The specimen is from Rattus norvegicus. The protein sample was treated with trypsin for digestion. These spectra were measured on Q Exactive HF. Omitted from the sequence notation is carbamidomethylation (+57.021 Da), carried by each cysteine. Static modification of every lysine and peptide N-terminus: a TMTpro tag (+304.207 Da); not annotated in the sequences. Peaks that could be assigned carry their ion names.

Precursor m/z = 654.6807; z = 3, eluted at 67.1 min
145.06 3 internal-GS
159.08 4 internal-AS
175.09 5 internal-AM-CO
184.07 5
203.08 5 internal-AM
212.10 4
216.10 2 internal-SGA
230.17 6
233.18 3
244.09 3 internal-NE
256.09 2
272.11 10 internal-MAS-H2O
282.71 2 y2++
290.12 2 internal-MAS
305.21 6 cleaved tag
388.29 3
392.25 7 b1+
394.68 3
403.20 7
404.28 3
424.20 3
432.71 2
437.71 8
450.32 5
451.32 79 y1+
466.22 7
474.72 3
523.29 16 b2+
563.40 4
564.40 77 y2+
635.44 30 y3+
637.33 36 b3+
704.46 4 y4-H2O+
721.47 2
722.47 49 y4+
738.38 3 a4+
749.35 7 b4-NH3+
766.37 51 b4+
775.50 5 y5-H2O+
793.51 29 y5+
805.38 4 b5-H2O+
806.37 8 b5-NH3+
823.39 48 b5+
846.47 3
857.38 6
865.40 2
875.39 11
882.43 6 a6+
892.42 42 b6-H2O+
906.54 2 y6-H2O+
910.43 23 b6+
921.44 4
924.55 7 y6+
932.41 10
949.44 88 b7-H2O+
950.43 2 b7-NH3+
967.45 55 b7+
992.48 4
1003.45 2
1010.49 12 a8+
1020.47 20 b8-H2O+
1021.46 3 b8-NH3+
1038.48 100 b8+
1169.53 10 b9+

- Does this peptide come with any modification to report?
  No.

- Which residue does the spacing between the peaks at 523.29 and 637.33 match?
  A residue mass of 114.04, that of asparagine (N), matches the observed gap of 114.04.

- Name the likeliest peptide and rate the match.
    SMNEGSGAMASALK (99%)

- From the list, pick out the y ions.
  y1, y2, y3, y4, y5 and y6.

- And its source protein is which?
  Mannose-6-phosphate isomerase (Mpi, Q68FX1), residues 182 to 195.

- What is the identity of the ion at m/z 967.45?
  m/z 967.45 is identified as b7+, representing the first 7 residues (SMNEGSG), charge 1+.